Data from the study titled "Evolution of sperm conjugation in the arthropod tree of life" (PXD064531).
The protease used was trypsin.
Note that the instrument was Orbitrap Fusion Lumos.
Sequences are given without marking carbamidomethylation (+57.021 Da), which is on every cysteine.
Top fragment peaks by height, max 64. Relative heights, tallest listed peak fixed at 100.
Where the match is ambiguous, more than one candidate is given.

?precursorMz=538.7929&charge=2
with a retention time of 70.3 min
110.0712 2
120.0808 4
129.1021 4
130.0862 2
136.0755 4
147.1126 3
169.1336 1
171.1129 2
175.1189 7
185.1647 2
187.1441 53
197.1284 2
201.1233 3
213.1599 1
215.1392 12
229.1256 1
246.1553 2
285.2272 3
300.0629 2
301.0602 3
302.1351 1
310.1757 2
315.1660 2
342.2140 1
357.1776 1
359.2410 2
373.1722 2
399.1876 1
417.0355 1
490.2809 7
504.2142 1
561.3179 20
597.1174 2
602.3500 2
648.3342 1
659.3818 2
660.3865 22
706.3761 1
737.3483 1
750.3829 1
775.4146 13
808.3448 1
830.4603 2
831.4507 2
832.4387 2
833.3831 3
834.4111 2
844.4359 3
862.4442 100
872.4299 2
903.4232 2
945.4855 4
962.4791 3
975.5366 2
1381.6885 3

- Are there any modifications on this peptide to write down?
  No, there is none to report.

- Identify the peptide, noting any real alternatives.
  TLSDVAMLAR, 99%

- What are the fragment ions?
  175.12 is y1 +R, 246.16 is y2 +A, 359.24 is y3 +L, 490.28 is y4 +M, 561.32 is y5 +A, 660.39 is y6 +V, 775.41 is y7 +D, 862.44 is y8 +S, 975.54 is y9 +L, 215.14 is b2 +TL, 342.21 is y3-NH3, 844.44 is y8-H2O, 197.13 is b2-H2O, 399.19 is b4-H2O, 187.14 is a2, 171.11 is int(VA), 201.12 is int(LS), 302.14 is int(SDV), 373.17 is int(SDVA)

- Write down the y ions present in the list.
  y1, y2, y3, y4, y5, y6, y7, y8 and y9.

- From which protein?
  Phosphodiesterase (g.31097, A0A1B6GPX3, Cuerna arida), residues 297 to 306.

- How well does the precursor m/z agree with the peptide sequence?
  theoretical_mz=538.7921; error=+1.5 ppm.

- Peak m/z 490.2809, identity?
  m/z 490.2809, ion y4, the last 4 residues (MLAR), charge 1+.